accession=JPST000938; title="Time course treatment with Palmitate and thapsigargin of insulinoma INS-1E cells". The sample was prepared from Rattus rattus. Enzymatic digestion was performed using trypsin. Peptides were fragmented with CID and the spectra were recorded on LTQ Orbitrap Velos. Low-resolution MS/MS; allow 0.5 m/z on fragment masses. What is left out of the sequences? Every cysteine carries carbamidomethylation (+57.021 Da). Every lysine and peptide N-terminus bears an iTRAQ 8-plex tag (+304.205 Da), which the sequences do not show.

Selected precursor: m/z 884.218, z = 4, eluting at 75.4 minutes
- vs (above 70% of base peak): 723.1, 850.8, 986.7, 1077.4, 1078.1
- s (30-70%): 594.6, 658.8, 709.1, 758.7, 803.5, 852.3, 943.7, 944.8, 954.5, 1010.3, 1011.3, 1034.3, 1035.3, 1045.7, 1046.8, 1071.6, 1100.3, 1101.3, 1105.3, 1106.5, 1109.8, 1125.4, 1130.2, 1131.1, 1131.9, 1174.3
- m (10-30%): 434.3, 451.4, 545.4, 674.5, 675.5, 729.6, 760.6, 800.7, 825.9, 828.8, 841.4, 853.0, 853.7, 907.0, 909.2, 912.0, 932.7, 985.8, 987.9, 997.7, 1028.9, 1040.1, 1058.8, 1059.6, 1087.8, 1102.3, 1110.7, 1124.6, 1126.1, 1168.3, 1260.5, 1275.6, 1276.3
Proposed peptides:
1. EQLREVQEQATTLGTERNTLEEELASVR, good, 90%
PTMs: only the fixed ones | Formula: C140[13C]7H249N44[15N]O55 | Calculated mass: 3532.8276 Da | Bond coverage: 15 of 27 | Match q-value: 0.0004 | Source protein: Kinesin-like protein KIFC1 (Kifc1, Q5XI63)
Assigned peaks: 723.1 (b9++), 1045.7 (y19++ or y9), 803.5 (y7), 1010.3 (y18++), 1109.8 (y20++), 852.3 (y15++), 1174.3 (y21++), 944.8 (b14++), 658.8 (b8++), 594.6 (b7++), 545.4 (y5), 674.5 (y6), 434.3 (b1), 909.2 (y16++), 1058.8 (b25+++), 932.7 (y8 or a5), 825.9 (y22+++), 1087.8 (b26+++), 1260.5 (y11)